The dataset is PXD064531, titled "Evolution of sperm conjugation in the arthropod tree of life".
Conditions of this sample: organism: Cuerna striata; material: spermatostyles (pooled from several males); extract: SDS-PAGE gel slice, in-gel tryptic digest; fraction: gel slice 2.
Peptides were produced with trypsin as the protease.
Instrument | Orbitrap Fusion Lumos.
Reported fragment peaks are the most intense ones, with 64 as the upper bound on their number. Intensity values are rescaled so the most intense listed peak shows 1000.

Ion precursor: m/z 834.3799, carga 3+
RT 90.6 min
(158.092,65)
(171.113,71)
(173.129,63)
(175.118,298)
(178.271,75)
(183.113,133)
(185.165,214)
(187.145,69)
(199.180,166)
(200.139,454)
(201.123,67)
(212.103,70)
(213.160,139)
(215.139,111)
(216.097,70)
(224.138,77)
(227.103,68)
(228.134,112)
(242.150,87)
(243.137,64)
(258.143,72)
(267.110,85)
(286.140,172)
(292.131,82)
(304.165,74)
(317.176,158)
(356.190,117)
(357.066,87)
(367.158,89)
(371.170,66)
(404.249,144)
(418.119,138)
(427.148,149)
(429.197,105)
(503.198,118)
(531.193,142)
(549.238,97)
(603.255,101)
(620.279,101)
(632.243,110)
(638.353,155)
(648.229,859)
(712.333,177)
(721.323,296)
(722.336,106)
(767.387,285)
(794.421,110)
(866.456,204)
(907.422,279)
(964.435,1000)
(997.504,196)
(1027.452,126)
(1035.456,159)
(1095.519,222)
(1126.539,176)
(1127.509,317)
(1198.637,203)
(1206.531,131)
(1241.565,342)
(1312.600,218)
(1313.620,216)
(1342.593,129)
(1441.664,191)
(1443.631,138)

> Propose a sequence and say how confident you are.
LVESPC(+57.02)C(+57.02)IVTSQYGWTANMER (confidence 99%)

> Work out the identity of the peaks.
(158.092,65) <y1-NH3>
(171.113,71) <n/a>
(173.129,63) <n/a>
(175.118,298) <y1>
(178.271,75) <n/a>
(183.113,133) <n/a>
(185.165,214) <a2>
(187.145,69) <n/a>
(199.180,166) <n/a>
(200.139,454) <n/a>
(201.123,67) <n/a>
(212.103,70) <n/a>
(213.160,139) <b2>
(215.139,111) <n/a>
(216.097,70) <n/a>
(224.138,77) <n/a>
(227.103,68) <n/a>
(228.134,112) <n/a>
(242.150,87) <n/a>
(243.137,64) <n/a>
(258.143,72) <n/a>
(267.110,85) <n/a>
(286.140,172) <n/a>
(292.131,82) <n/a>
(304.165,74) <y2>
(317.176,158) <n/a>
(356.190,117) <n/a>
(357.066,87) <n/a>
(367.158,89) <n/a>
(371.170,66) <n/a>
(404.249,144) <n/a>
(418.119,138) <internal PC(+57.02)C(+57.02)>
(427.148,149) <n/a>
(429.197,105) <n/a>
(503.198,118) <n/a>
(531.193,142) <n/a>
(549.238,97) <y4>
(603.255,101) <y5-NH3>
(620.279,101) <y5>
(632.243,110) <n/a>
(638.353,155) <n/a>
(648.229,859) <n/a>
(712.333,177) <n/a>
(721.323,296) <y6>
(722.336,106) <n/a>
(767.387,285) <n/a>
(794.421,110) <n/a>
(866.456,204) <n/a>
(907.422,279) <y7>
(964.435,1000) <y8>
(997.504,196) <n/a>
(1027.452,126) <n/a>
(1035.456,159) <n/a>
(1095.519,222) <n/a>
(1126.539,176) <n/a>
(1127.509,317) <y9>
(1198.637,203) <n/a>
(1206.531,131) <n/a>
(1241.565,342) <n/a>
(1312.600,218) <n/a>
(1313.620,216) <n/a>
(1342.593,129) <y11>
(1441.664,191) <n/a>
(1443.631,138) <y12>

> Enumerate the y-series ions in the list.
y1, y2, y4, y5, y6, y7, y8, y9, y11 and y12.

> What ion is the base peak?
The peak at m/z 964.435 belongs to y8, i.e. the last 8 residues (GWTANMER), charge 1+.

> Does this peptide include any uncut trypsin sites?
The peptide contains none.

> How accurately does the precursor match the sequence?
Theory gives m/z 834.3801; the error is then -0.3 ppm.